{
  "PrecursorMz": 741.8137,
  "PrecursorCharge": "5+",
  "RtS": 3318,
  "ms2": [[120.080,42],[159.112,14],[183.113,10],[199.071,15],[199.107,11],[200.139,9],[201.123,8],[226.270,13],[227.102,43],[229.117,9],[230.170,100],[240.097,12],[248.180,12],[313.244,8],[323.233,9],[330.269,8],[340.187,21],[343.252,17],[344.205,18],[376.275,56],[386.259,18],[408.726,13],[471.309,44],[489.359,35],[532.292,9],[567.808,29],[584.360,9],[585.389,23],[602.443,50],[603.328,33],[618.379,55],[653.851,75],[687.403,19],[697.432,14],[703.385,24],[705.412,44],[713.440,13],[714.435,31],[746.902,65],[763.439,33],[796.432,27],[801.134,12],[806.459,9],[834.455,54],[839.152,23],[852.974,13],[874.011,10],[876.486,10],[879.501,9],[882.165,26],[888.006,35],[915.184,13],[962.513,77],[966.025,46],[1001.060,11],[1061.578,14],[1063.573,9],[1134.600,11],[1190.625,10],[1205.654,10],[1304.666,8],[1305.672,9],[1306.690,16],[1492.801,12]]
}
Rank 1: [+229.1629]-LQFSEQVENIK[+229.1629]PEIVSVTAAC[+57.0215]EELRK[+229.1629] [98%]
Mods: a TMT 6/10/11-plex tag on the N-terminus, a TMT 6/10/11-plex tag on K11, carbamidomethylation on C21 and a TMT 6/10/11-plex tag on K26
Formula: C155[13C]12H277N38[15N]3O50S
Calculated mass: 3704.0427 Da
Precursor mass error: -2.9 ppm
Intensity explained: 82%
Bond coverage: 21 of 25
Protein match: Protein diaphanous homolog 1 (DIAPH1, O60610)
Organism: Homo sapiens
Neutral mass: 3704.032 Da
Matched peaks: 376.275 y1 +K[+229.1629] | 323.233 y3++ +LR | 1063.573 y6 +C[+57.0215]EE | 532.292 y6++ | 1134.600 y7 +A | 567.808 y7++ | 1205.654 y8 +A | 603.328 y8++ | 1306.690 y9 +T | 653.851 y9++ | 703.385 y10++ +V | 1492.801 y11 +S | 746.902 y11++ | 796.432 y12++ +V | 852.974 y13++ +I | 966.025 y15++ +PE | 763.439 y16+++ +K[+229.1629] | 801.134 y17+++ +I | 839.152 y18+++ +N | 882.165 y19+++ +E | 915.184 y20+++ +V | 343.252 b1 +[+229.1629]-L | 471.309 b2 +Q | 618.379 b3 +F | 705.412 b4 +S | 834.455 b5 +E | 962.513 b6 +Q | 1061.578 b7 +V | 1190.625 b8 +E | 1304.666 b9 +N | 888.006 b11++ +IK[+229.1629] | 1001.060 b13++ +PE | 687.403 b4-H2O | 879.501 b11-NH3++ | 806.459 a5 | 183.113 VT-H2O internal | 199.107 PE-CO internal | 201.123 VT internal | 227.102 PE internal | 229.117 VE internal | 340.187 PEI internal | 584.360 K[+229.1629]PE internal | 585.389 NIK[+229.1629] internal | 714.435 ENIK[+229.1629] internal | 120.080 imm(F) | 230.170 cleaved tag | 1305.672 b9 M+1

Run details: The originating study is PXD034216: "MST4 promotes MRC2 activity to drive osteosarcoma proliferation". The sample is from Homo sapiens. Experimental condition: strain: SaOS-2; material: osteosarcoma cells; tmt mix: MST4 overexpression and empty vector control, three replicates each. Peptides were produced with trypsin as the protease. Spectra were recorded on Orbitrap Fusion using HCD fragmentation.